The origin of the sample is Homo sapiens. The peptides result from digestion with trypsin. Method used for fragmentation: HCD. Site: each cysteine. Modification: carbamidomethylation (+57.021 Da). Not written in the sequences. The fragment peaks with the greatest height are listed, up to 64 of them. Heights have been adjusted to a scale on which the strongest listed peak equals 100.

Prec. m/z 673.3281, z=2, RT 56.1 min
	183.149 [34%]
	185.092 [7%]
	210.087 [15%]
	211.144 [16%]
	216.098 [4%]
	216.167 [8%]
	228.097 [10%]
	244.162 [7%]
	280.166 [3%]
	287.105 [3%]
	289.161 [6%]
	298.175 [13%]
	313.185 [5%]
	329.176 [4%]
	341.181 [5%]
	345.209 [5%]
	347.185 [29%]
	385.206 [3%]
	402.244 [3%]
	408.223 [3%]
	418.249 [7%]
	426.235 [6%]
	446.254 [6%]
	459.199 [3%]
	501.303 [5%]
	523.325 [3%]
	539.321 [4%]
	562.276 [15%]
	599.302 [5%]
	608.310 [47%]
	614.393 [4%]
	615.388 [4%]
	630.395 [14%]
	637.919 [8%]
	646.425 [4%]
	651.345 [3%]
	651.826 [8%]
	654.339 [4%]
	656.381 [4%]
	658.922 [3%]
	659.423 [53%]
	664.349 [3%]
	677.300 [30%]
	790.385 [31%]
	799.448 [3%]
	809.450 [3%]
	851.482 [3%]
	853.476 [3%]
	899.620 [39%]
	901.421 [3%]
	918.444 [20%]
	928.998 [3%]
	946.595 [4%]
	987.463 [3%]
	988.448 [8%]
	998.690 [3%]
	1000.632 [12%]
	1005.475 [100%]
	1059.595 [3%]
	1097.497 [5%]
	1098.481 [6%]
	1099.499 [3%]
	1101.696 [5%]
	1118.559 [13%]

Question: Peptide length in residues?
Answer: 11 amino acid residues.

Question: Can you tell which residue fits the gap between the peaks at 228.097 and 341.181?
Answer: That is a gap of 113.084, so it matches leucine or isoleucine (L/I) (residue mass 113.084).

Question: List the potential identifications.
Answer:
#1 [+43.0058]-SPISQLDCLNR - firm, 99%

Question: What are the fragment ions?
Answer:
289.161  y2
402.244  y3
562.276  y4
677.300  y5
790.385  y6
918.444  y7
1005.475  y8
1118.559  y9
608.310  y10²⁺
228.097  b2
341.181  b3
901.421  y7-NH3
987.463  y8-H2O
988.448  y8-NH3
599.302  y10-H2O²⁺
210.087  b2-H2O
651.345  b6-H2O
313.185  a3
183.149  int(PI-CO)
211.144  int(PI)
216.098  int(SQ)
280.166  int(PIS-H2O)
298.175  int(PIS)
426.235  int(PISQ)
654.339  int(PISQLD)

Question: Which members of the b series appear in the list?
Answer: b2 and b3.

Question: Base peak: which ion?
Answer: For m/z 1005.475, the assignment is y8: the last 8 residues (SQLDCLNR), charge 1+.